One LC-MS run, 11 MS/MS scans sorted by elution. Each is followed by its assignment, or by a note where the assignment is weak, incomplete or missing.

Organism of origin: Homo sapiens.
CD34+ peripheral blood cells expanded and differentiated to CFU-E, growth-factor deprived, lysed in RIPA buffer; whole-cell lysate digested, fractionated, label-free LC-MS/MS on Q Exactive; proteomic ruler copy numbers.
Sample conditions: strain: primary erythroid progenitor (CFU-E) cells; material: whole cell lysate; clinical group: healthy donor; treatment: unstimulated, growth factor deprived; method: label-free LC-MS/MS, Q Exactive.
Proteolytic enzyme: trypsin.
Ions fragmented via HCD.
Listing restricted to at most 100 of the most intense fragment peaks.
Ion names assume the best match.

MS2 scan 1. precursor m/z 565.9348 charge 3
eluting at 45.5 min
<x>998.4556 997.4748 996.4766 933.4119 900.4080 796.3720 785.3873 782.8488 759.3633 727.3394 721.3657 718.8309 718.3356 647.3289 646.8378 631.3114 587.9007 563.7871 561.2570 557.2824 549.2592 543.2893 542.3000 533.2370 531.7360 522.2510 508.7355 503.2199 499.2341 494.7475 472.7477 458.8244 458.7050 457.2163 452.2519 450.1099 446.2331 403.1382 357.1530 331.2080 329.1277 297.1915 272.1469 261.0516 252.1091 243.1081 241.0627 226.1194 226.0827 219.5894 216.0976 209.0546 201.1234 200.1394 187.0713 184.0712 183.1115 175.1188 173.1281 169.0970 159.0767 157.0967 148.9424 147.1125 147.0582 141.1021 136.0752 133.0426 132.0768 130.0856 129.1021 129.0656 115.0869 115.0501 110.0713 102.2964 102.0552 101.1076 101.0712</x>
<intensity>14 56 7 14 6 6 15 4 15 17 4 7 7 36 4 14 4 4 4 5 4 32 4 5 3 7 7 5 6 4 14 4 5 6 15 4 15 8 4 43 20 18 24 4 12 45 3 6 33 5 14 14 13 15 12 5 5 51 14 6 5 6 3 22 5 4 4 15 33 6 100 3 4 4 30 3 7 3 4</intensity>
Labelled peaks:
129.1021  internal GV-CO
997.4748  y11
175.1188  y1
243.1081  b2
331.2080  y3
647.3289  y14^2+
226.0827  b2-NH3
543.2893  y5
272.1469  y5^2+
329.1277  internal C[+57.0215]PA
297.1915  internal PAK
727.3394  y15^2+
200.1394  internal AK
785.3873  y9
133.0426  immonium C(cam)
446.2331  y4
403.1382  b3
718.8309  y15-NH3^2+
718.3356  y15-H2O^2+
796.3720  b7
499.2341  y11^2+
900.4080  y10
226.1194  internal GAP
169.0970  internal PA
157.0967  internal GV
115.0501  internal GG
101.0712  immonium Q
782.8488  y16-NH3^2+
141.1021  internal PA-CO
129.0656  internal GA
101.1076  immonium K
Call: NQC[+57.0215]PAKPDGGGAPN[+0.9840]GVR (99%)
Order not shown by the fragments: N1-Q2, P4-K6, G9-A12, G15-V16

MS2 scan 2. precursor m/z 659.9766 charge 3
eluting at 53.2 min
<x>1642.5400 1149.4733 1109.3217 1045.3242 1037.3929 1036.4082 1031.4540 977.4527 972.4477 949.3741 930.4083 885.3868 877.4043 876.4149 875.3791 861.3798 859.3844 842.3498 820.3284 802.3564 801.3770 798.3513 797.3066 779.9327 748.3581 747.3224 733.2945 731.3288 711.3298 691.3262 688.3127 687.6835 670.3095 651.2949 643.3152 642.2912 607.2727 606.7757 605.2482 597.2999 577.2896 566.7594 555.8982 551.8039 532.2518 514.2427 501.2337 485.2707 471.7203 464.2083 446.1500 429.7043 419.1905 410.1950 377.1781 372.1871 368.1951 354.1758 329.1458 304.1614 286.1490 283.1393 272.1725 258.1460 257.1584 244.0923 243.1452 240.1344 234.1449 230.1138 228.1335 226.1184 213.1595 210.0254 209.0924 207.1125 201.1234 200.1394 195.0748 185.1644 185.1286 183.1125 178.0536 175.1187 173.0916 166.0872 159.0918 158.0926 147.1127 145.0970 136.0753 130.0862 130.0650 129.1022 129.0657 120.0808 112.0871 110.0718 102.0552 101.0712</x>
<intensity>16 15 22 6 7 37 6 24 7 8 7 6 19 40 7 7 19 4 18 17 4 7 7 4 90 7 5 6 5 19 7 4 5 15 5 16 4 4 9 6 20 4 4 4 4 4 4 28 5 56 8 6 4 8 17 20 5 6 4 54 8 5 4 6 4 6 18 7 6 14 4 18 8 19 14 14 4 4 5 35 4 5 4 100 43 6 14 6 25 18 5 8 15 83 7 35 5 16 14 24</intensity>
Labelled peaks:
175.1187  y1
748.3581  y7
464.2083  y4
876.4149  y8
485.2707  b4
977.4527  y9
101.0712  immonium Q
372.1871  b3
577.2896  y5
691.3262  y6
859.3844  y8-NH3
243.1452  b2
226.1184  b2-NH3
802.3564  b7
377.1781  y3
102.0552  immonium E
446.1500  internal N[+0.9840]SDQ
747.3224  y14^2+
930.4083  b8
354.1758  b3-H2O
429.7043  y8-H2O^2+
158.0926  y1-NH3
731.3288  y7-NH3
112.0871  immonium R-NH3
670.3095  b6-NH3
801.3770  b15^2+
607.2727  b11-NH3^2+
606.7757  b11-H2O^2+
501.2337  b9^2+
Call: NKEIN[+0.9840]SDQATQGNISSDR (90%) / NKEINSDQ[+0.9840]ATQGNISSDR (5%)
Order not shown by the fragments: N1-K2, N5-D7, S16-D17

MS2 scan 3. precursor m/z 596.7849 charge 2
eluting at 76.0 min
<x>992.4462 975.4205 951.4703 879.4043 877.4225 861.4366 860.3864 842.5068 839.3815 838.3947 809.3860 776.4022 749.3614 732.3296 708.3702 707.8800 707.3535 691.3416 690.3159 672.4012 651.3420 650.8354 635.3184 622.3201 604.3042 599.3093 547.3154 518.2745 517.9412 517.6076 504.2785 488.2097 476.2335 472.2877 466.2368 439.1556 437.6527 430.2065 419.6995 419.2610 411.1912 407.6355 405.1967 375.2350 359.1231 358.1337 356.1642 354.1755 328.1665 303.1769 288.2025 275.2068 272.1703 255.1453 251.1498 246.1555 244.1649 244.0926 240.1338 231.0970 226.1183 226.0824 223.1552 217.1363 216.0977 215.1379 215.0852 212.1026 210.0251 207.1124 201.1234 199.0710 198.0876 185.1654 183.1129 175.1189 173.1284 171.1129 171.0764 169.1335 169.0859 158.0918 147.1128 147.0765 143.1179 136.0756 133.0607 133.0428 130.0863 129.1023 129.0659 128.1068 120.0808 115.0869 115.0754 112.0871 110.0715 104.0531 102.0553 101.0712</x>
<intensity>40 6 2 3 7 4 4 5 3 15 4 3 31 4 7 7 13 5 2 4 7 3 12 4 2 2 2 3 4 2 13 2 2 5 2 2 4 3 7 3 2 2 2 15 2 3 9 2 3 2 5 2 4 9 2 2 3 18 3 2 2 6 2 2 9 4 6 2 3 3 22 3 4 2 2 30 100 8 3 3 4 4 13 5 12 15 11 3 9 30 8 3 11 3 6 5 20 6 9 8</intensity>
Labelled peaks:
173.1284  a2
992.4462  y8
749.3614  y6
175.1189  y1
201.1234  b2
244.0926  internal N[+0.9840]Q
375.2350  y3
504.2785  y4
635.3184  y5
216.0977  internal N[+0.9840]Q-CO
102.0553  immonium E
101.0712  immonium Q
877.4225  y7
104.0531  immonium M
975.4205  y8-NH3
112.0871  immonium R-NH3
288.2025  y2
732.3296  y6-NH3
158.0918  y1-NH3
860.3864  y7-NH3
430.2065  y7-H2O^2+
358.1337  internal N[+0.9840]QN
488.2097  y8-NH3^2+
183.1129  b2-H2O
Call: SLN[+0.9840]QNMESLR (98%)
Order not shown by the fragments: S1-L2

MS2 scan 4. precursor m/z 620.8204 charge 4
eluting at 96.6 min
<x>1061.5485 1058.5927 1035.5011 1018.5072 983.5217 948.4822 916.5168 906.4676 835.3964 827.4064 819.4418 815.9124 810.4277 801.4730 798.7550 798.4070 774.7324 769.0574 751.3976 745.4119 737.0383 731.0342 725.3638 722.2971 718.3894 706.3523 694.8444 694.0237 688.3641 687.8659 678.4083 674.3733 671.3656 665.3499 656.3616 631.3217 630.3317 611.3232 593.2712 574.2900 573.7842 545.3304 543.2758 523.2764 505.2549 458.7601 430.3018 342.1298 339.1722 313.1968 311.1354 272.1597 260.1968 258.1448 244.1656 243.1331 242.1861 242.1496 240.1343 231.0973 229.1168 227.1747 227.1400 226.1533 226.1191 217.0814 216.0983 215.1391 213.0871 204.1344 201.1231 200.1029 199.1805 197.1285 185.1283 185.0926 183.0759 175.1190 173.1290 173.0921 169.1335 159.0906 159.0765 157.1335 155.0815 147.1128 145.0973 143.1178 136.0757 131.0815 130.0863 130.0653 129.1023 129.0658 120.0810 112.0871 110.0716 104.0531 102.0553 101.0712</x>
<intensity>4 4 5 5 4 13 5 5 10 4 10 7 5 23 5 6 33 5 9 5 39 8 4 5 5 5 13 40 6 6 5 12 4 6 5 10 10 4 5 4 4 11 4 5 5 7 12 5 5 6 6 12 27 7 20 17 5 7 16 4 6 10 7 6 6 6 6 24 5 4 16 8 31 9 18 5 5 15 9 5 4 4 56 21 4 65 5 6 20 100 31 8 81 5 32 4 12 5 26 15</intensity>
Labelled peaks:
131.0815  a2
129.1023  y1-H2O
147.1128  y1
159.0765  b2
694.0237  y18^3+
737.0383  y19^3+
774.7324  y20^3+
130.0863  y1-NH3
199.1805  internal LL-CO
260.1968  y2
102.0553  immonium E
215.1391  internal LE-CO
157.1335  internal AL-CO
244.1656  a3
136.0757  immonium Y
185.1283  internal AL
243.1331  internal LE
201.1231  internal LS
240.1343  internal KE-H2O
430.3018  y4
674.3733  y6
272.1597  b3
545.3304  y5
227.1747  internal LL
631.3217  y11^2+
173.1290  internal LS-CO
458.7601  y8^2+
258.1448  internal KE
688.3641  y12^2+ iso1
687.8659  y12^2+
798.4070  y21^3+
217.0814  internal ES
242.1861  y2-H2O
656.3616  y6-H2O
916.5168  y8
523.2764  y9^2+
112.0871  immonium R-NH3
Call: SALESGRYELLSEENKEN[+0.9840]GIIK (99%)
Order not shown by the fragments: S5-L10, S12-E13, N15-K16, G19-I20

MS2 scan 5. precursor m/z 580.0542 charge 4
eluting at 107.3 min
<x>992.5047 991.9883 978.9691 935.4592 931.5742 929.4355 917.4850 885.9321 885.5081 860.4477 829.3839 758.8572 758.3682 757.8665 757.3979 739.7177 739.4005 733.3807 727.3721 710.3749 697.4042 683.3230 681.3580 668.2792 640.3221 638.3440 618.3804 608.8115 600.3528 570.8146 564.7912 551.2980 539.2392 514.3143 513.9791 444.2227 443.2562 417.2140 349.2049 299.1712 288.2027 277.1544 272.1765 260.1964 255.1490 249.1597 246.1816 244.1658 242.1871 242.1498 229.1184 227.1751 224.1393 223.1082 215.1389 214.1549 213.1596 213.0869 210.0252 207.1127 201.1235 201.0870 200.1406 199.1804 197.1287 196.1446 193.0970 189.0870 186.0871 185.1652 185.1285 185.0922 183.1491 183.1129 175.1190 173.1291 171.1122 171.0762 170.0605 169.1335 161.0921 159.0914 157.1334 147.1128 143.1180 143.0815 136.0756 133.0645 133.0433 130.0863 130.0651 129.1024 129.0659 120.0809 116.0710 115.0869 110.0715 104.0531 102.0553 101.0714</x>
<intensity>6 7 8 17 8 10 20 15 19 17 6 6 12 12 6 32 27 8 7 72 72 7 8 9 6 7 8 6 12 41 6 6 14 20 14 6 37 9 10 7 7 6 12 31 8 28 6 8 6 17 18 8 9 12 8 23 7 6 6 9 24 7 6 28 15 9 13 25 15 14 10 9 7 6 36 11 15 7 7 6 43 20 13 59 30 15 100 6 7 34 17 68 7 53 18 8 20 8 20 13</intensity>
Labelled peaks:
710.3749  y18^3+
129.1024  y1-H2O
147.1128  y1
161.0921  a2
130.0863  y1-NH3
260.1964  y2
189.0870  b2
102.0553  immonium E
514.3143  y13^3+ iso1
513.9791  y13^3+
681.3580  y17^3+
638.3440  y16^3+
171.0762  b2-H2O
242.1871  y2-H2O
Call: TSSEEEDSRREEPSLLLVLK (90%)
Order not shown by the fragments: T1-S2, E5-D7, S8-V18

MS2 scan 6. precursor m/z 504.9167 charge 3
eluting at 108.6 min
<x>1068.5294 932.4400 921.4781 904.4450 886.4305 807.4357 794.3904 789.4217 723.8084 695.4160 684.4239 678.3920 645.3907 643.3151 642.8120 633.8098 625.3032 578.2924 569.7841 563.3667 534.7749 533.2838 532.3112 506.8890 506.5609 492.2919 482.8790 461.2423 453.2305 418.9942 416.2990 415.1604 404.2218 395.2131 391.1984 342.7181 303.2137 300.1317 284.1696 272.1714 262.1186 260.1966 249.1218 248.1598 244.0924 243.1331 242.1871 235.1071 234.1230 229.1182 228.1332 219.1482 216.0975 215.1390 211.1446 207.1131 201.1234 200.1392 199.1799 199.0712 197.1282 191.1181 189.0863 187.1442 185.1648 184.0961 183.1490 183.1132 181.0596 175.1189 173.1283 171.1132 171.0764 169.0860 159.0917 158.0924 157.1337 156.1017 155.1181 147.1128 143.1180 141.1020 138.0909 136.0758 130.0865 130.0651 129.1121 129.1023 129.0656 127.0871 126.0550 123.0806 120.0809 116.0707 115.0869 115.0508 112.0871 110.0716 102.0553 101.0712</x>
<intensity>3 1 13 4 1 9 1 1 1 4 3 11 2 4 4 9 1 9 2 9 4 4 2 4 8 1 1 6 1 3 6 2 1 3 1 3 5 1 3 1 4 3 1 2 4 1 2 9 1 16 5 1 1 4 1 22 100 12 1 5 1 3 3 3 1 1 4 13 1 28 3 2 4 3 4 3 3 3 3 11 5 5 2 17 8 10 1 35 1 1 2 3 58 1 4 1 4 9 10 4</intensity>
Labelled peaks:
201.1234  a2
120.0809  immonium F
175.1189  y1
207.1131  internal SF-CO
229.1182  b2
921.4781  y7
200.1392  y3-NH3^2+
678.3920  y5
102.0553  immonium E
235.1071  internal SF
578.2924  y9^2+
563.3667  y4
807.4357  y6
633.8098  y10-H2O^2+
461.2423  y7^2+
416.2990  y3
303.2137  y2
643.3151  y10^2+ iso1
904.4450  y7-NH3
262.1186  internal FN
215.1390  internal LE-CO
244.0924  internal NE
112.0871  immonium R-NH3
534.7749  y8^2+
642.8120  y10^2+
395.2131  y6-H2O^2+
158.0924  y1-NH3
569.7841  y9-NH3^2+
242.1871  internal LK
216.0975  internal NE-CO
243.1331  internal LE
234.1230  internal FN-CO
129.1121  immonium R
404.2218  y6^2+
789.4217  y6-H2O
Call: DLESFNEDFLKR (99%)
Order not shown by the fragments: D1-L2

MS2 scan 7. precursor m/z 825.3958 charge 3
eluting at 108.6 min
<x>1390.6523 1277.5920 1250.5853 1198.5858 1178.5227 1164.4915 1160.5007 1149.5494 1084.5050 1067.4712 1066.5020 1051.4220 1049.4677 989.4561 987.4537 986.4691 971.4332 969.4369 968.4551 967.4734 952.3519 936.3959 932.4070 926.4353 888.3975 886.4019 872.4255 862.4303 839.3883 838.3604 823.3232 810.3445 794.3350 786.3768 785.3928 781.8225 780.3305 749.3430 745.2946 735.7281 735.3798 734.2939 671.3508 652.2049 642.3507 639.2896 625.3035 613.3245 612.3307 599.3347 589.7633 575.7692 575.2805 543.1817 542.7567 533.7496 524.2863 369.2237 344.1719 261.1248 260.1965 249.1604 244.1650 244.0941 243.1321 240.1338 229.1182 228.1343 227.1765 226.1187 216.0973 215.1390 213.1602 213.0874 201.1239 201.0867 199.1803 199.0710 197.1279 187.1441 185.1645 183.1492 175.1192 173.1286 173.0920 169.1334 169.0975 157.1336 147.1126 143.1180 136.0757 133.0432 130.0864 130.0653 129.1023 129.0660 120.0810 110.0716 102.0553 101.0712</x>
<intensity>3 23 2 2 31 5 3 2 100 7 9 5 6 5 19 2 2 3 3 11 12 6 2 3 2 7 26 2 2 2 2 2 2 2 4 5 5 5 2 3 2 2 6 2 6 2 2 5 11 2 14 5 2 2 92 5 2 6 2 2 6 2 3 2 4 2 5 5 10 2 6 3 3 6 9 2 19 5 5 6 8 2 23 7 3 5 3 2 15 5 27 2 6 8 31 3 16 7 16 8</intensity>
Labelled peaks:
1084.5050  y9
542.7567  y9^2+
1178.5227  b10
136.0757  immonium Y
872.4255  y7
1277.5920  b11
175.1192  y1
199.1803  a2
987.4537  y8
102.0553  immonium E
120.0810  immonium F
589.7633  b10^2+
227.1765  b2
201.1239  internal ID-CO
1066.5020  y9-H2O
185.1645  internal VI-CO
1067.4712  y9-NH3
671.3508  y5
1049.4677  b9
213.0874  internal PN[+0.9840]
533.7496  y9-H2O^2+
229.1182  internal ID
785.3928  y6
213.1602  internal VI
1160.5007  b10-H2O
969.4369  y8-H2O
786.3768  y13-NH3^2+
524.2863  y4
639.2896  b11^2+
599.3347  b5
Call: IIDKEGDDYEVIPN[+0.9840]SNFYVSR (98%)
Order not shown by the fragments: D3-E5, G6-Y9, Y18-S20

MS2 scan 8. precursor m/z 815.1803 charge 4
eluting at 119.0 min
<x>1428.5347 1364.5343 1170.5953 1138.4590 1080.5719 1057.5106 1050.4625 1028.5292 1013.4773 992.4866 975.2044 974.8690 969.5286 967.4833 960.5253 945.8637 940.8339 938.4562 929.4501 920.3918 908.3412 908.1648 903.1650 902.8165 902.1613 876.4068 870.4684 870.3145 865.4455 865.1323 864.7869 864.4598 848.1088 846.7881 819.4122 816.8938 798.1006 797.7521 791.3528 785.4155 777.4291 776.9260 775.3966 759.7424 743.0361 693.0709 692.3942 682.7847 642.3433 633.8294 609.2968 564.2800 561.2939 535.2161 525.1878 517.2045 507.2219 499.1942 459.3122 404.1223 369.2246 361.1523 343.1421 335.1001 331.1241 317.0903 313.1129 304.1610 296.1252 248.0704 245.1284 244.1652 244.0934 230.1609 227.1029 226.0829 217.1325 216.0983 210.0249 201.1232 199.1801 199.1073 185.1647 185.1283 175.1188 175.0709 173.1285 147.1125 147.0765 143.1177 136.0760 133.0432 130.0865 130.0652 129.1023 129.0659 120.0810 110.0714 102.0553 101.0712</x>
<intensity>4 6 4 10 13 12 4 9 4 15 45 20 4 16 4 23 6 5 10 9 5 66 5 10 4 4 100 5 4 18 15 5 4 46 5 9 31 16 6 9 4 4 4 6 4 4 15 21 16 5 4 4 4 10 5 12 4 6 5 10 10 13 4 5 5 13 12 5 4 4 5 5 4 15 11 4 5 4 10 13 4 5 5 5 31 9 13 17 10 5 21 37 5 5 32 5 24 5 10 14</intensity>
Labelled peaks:
870.4684  y24^3+
908.1648  y25^3+
846.7881  y23^3+
975.2044  y27^3+ iso1
133.0432  immonium C(cam)
175.1188  y1
120.0810  immonium F
945.8637  y26^3+
974.8690  y27^3+
797.7521  y22^3+
642.3433  y11^2+
230.1609  y3^2+
692.3942  y19^3+
101.0712  immonium Q
317.0903  b3-H2O
201.1232  internal SL
173.1285  internal SL-CO
361.1523  internal C[+57.0215]SL
517.2045  b5-H2O
535.2161  b5
929.4501  b18-NH3^2+
102.0553  immonium E
404.1223  b4-H2O
147.0765  a2
175.0709  b2
759.7424  y21^3+
459.3122  y3
335.1001  b3
185.1283  internal IA
633.8294  y11-NH3^2+
777.4291  y14^2+ iso1
343.1421  internal C[+57.0215]SL-H2O
507.2219  a5
1050.4625  b10-NH3
776.9260  y14^2+
248.0704  internal SC[+57.0215]
Call: SSC[+57.0215]SLIAFNSDRPGVLGIVPLQGQGEDKRR picked at isotope +1 (90%)
Order not shown by the fragments: S10-D11, R12-L16, G17-V19, P20-D27, K28-R29
Likely also present: ILNHFDVQLPESMEDDGLSER (3+, m/z 815.39): y2 304.1610, y5 561.2939, y7 791.3528, y8 920.3918, y10 1138.4590

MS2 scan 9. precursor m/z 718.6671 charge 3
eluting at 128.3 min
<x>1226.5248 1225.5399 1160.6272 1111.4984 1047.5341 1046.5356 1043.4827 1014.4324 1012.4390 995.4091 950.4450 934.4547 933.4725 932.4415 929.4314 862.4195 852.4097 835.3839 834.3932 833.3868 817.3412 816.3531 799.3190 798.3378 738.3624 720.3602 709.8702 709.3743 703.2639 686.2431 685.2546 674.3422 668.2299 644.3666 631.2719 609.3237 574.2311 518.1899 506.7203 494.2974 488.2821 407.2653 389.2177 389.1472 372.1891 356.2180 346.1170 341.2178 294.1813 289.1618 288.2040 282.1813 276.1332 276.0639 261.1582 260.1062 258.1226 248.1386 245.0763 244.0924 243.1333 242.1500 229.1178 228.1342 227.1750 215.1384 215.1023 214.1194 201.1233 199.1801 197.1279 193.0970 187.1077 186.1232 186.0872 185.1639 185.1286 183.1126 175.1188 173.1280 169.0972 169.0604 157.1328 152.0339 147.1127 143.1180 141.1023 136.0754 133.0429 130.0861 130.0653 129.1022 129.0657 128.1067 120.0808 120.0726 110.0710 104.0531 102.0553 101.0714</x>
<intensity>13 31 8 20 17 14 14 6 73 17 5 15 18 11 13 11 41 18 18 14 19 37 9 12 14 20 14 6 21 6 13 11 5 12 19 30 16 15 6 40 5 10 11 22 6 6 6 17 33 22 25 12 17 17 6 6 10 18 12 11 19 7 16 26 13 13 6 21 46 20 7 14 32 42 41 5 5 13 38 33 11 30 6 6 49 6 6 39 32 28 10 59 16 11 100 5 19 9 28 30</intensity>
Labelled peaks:
120.0808  immonium F
1012.4390  y8
129.1022  y1-H2O
147.1127  y1
201.1233  internal SL
186.1232  internal NV-CO
186.0872  b2
852.4097  y7
494.2974  y4
816.3531  b7
173.1280  internal SL-CO
294.1813  y2
133.0429  immonium C(cam)
1225.5399  y10
609.3237  y5
169.0604  b2-NH3
101.0714  immonium Q
130.0861  y1-NH3
102.0553  immonium E
228.1342  internal IN
389.1472  internal C[+57.0215]DL
214.1194  internal NV
703.2639  b6
1111.4984  y9
199.1801  internal LI-CO
720.3602  y6-H2O
243.1333  internal LE
834.3932  y7-H2O
835.3839  y7-NH3
276.0639  internal C[+57.0215]D
995.4091  y8-NH3
341.2178  internal LIN
574.2311  b5
229.1178  internal DL
518.1899  internal C[+57.0215]DLE
1043.4827  b9
738.3624  y6
227.1750  internal LI
929.4314  b8
215.1384  internal LE-CO
183.1126  internal SL-H2O
685.2546  b6-H2O
245.0763  internal EN[+0.9840]
798.3378  b7-H2O
244.0924  internal NE
407.2653  y3
799.3190  b7-NH3
261.1582  internal LF
506.7203  y8^2+
346.1170  b3
260.1062  internal VC[+57.0215]
356.2180  internal LEL
686.2431  b6-NH3
Call: GQC[+57.0215]DLELINVC[+57.0215]NEN[+0.9840]SLFK (99%)
Order not shown by the fragments: G1-Q2, D4-L5

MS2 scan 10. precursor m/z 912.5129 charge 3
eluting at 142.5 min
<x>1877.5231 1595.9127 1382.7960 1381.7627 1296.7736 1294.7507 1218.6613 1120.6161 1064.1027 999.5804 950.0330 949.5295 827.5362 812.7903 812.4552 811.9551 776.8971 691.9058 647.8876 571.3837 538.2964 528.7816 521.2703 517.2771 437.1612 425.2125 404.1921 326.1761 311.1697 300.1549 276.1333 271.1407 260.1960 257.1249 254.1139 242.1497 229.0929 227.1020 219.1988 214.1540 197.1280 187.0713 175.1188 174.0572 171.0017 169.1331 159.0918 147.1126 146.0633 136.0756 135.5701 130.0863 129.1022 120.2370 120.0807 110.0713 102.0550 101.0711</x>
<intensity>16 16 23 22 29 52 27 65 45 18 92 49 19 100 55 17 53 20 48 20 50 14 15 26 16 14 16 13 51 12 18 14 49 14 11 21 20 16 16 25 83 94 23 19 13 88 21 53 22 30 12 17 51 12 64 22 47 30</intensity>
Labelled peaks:
812.7903  y22^3+
187.0713  b2
950.0330  y17^2+
1120.6161  y20^2+
120.0807  immonium F
147.1126  y1
129.1022  y1-H2O
311.1697  internal PVN
538.2964  internal PVNNI
260.1960  y2
647.8876  y12^2+
102.0550  a1
101.0711  immonium Q
571.3837  y5
827.5362  y7
999.5804  y9
130.0863  y1-NH3
425.2125  internal PVNN
300.1549  b3
Call: EGLPVNNIFQQ[+0.9840]ISPVVGDKQPTILK (25%) / EGLPVNNIFQQISPVVGDKQPTILK picked at isotope +1 (25%) / EGLPVNNIFQ[+0.9840]QISPVVGDKQPTILK (15%) / EGLPVN[+0.9840]NIFQQISPVVGDKQPTILK (10%) / another sequence or form (25%)

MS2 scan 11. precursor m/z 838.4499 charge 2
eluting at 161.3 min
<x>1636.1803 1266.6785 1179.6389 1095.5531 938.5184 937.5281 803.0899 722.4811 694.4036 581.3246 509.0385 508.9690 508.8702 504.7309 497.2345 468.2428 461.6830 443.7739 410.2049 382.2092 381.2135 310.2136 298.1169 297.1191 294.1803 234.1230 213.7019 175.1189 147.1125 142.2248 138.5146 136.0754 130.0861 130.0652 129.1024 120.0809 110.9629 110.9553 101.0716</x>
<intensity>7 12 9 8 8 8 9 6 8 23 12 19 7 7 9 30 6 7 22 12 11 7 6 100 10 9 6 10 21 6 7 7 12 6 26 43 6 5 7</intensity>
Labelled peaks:
297.1191  b3
120.0809  immonium F
468.2428  y4
129.1024  y1-H2O
581.3246  y5
410.2049  b4
147.1125  y1
1266.6785  y11
130.0861  y1-NH3
382.2092  a4
381.2135  y3
294.1803  y2
497.2345  b5
1179.6389  y10
937.5281  y8
1095.5531  b10
694.4036  y6
101.0716  immonium Q
Call: [-17.0265]-QGQLSELDKLLSSFK (99%)
Order not shown by the fragments: Q1-Q3, E6-L7, D8-K9